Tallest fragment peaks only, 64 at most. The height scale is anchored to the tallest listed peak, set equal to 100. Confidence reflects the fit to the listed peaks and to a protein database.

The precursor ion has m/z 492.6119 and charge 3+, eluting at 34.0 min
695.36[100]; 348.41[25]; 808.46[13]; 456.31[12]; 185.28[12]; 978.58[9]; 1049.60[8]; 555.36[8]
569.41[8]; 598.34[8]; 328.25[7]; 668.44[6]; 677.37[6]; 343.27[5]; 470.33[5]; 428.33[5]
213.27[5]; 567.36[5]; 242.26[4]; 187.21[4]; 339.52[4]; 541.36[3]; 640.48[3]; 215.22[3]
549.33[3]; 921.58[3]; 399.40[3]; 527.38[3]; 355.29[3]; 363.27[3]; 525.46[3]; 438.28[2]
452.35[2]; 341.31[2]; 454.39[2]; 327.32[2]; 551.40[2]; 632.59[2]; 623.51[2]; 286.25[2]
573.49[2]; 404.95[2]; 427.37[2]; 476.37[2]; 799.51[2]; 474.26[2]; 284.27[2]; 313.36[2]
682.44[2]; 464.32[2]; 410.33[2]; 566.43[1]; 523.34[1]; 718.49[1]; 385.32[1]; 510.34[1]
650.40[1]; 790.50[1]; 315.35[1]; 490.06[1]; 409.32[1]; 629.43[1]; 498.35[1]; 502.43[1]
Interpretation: LVDVAGLIPGAHEGK
Match probability: 0.99
Mods: none
Elemental formula: C66H110N18O20
Calculated mass: 1474.8144 Da
Error: -0.3 ppm
Neutral mass: 1474.814 Da
Order taken from the database: L1-V2, A11-K15
Peaks accounted for: 185.28 is a2; 187.21 is y2-NH3; 213.27 is b2; 328.25 is b3; 348.41 is y7 2+; 525.46 is y11 2+; 527.38 is a6; 541.36 is y5; 555.36 is b6; 598.34 is y6; 632.59 is y13 2+; 668.44 is b7; 677.37 is y7-H2O; 695.36 is y7; 808.46 is y8; 921.58 is y9; 978.58 is y10; 1049.60 is y11

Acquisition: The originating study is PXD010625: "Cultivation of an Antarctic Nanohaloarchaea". Enzyme: trypsin. Spectrometer: Orbitrap Fusion Lumos. The fragment scans are low resolution (about ±0.5 m/z).